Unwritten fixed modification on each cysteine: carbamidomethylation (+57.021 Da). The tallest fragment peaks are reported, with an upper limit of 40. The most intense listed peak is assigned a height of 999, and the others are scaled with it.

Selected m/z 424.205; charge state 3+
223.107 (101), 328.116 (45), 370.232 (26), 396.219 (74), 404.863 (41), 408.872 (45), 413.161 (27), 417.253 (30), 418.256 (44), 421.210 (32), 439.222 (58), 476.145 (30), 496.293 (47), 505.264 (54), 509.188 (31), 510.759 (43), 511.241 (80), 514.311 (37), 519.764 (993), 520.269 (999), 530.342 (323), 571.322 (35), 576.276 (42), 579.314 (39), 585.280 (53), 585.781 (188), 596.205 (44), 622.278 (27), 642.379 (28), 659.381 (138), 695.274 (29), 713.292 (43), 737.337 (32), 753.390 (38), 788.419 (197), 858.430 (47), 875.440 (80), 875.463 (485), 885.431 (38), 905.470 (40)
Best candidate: TMYSEELNKR
Probability correct: 0.99
Molecular formula: C53H87N15O19S | Monoisotopic mass: 1269.6023 Da | Matched intensity: 72% | Backbone bonds with an ion: 7 of 9 | Observed mass: 1269.593 Da | Residues the ladder does not order: N8-R10
Labelled peaks: {"417.253": "y3", "530.342": "y4", "659.381": "y5", "788.419": "y6", "875.463": "y7", "519.764": "y8++", "585.280": "y9++", "858.430": "y7-NH3", "510.759": "y8-H2O++", "511.241": "y8-NH3++", "576.276": "y9-H2O++", "509.188": "internal YSEE", "520.269": "y8++ iso1"}

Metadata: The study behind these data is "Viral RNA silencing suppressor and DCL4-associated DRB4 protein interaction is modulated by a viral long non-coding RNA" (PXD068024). Sampled organism(s): Nicotiana benthamiana. The sample: material: leaf; treatment: TurboID-EYFP-p14 (bait); extract: streptavidin enrichment of biotinylated proteins; dose: 200 µM biotin; time: 40 h post-infiltration plus 6 h biotin; method: timsTOF Pro 2, DDA. Proteins were subjected to digestion with trypsin.